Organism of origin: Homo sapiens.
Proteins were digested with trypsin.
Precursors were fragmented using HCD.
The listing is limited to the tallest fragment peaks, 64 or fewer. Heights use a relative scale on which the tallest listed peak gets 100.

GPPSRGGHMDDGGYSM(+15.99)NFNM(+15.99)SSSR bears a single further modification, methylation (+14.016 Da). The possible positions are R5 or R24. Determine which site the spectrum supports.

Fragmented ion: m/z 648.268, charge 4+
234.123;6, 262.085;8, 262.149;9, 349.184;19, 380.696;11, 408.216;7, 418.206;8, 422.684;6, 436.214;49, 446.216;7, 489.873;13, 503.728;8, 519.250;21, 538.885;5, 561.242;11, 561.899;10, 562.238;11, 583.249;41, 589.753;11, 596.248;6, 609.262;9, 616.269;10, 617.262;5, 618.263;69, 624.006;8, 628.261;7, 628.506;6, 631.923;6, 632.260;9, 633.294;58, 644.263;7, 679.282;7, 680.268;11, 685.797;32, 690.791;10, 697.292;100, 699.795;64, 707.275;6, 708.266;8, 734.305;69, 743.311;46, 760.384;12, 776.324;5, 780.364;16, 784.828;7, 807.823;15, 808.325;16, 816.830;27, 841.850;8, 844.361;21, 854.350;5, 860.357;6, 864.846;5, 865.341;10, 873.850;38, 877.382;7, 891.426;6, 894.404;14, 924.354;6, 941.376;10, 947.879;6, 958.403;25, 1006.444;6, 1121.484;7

R5 carries the modification: GPPSR(+14.02)GGHMDDGGYSM(+15.99)NFNM(+15.99)SSSR. When tested against b13^2 at 618.263, y6 at 697.292 and b14^2 at 699.795, the placement at R5 holds and the placement at R24 does not.

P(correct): 99%
Annotation:
b3-18: 234.123
M(+15.99)N internal: 262.085
y2: 262.149
y3: 349.184
b8^2: 380.696
y4-18: 418.206
y7^2: 422.684
y4: 436.214
b9^2: 446.216
b10^2: 503.728
y5-64: 519.250
b11^2: 561.242
y5: 583.249
b12^2: 589.753
b13-18^2: 609.262
b13^2: 618.263
b18^3: 631.923
b18^3 13C: 632.260
y6-64: 633.294
y6-18: 679.282
y6-17: 680.268
b14-18^2: 690.791
y6: 697.292
b14^2: 699.795
b15-18^2: 734.305
b15^2: 743.311
b8: 760.384
y7-64: 780.364
b16-18^2: 807.823
b16-18^2 13C: 808.325
b16^2: 816.830
y7: 844.361
b17-18^2: 864.846
b17-17^2: 865.341
b17^2: 873.850
b9: 891.426
y8-64: 894.404
y8-17: 941.376
y8: 958.403
b10: 1006.444
b11: 1121.484